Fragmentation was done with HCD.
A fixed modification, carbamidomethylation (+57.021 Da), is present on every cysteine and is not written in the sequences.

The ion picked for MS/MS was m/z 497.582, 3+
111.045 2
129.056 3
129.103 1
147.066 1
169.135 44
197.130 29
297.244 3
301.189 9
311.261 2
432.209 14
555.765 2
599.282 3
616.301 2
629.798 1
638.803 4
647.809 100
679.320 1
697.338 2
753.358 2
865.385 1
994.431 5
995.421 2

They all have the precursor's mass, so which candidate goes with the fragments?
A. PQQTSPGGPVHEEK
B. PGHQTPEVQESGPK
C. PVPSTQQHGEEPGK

C, i.e. PVPSTQQHGEEPGK. Match counts for b and y ions: 2 for A, 2 for B and 8 for C.

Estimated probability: 0.99
Peaks accounted for:
301.189,y3
616.301,y6
753.358,y7
555.765,y10++
599.282,y11++
647.809,y12++
697.338,y13++
197.130,b2
129.103,y1-H2O
432.209,y8-H2O++
638.803,y12-H2O++
169.135,a2
679.320,int PSTQQH